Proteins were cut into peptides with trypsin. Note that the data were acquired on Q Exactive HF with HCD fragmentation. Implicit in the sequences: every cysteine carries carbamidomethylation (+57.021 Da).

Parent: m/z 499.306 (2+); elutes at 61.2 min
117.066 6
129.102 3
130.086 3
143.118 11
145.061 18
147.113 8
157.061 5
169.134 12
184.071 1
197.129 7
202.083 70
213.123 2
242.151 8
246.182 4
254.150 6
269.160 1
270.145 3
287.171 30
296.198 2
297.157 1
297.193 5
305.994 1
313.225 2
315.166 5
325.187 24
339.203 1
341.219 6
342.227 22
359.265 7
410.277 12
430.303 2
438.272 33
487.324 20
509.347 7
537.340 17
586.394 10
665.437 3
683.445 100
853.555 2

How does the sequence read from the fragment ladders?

The precursor sits at m/z 499.306 with charge 2+, so the neutral mass is 996.597 Da.

y series (read from the C-terminus; start 19.018, water plus a proton):
y1 147.113: +128.095 = K
y2 246.182: +99.069 = V
y3 359.265: +113.083 = L/I
y4 430.303: +71.038 = A
y5 487.324: +57.021 = G
y6 586.394: +99.070 = V
y7 683.445: +97.051 = P
y9 853.555: +170.110 = maybe A + V, or G + L/I; order not shown
Delta mass, final y ion to intact peptide (MH+): 144.05 = maybe G + S; order not shown

b-ion ladder, read starting at the N-terminus, from a single proton (1.007):
b2 145.061: +144.054 = maybe G + S; order not shown
b3 202.083: +57.022 = G
b4 315.166: +113.083 = L/I

What the steps support is <144.054>GLPVGALVK; they leave the rest open. L stands for leucine or isoleucine, which have the same mass.

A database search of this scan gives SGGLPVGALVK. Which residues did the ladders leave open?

- SG: calculated 144.053, observed 144.054
Its calculated mass is 996.597 Da, and the precursor gives 996.597.

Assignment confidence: confident
Matched peaks: y7 (683.445), b3 (202.083), int PVGAL (438.272), a4 (287.171), int GGLP (325.187), y7²⁺ (342.227), y5 (487.324), b2 (145.061), int PVGALV (537.340), int PV-CO (169.134), y6 (586.394), int GAL (242.151), y1 (147.113), y3 (359.265), int PV (197.129), int VGAL (341.219), a2 (117.066), int PVG (254.150), b4 (315.166), y2 (246.182), y1-NH3 (130.086), y1-H2O (129.102), y4 (430.303), y9 (853.555), b3-H2O (184.071), b4-H2O (297.157)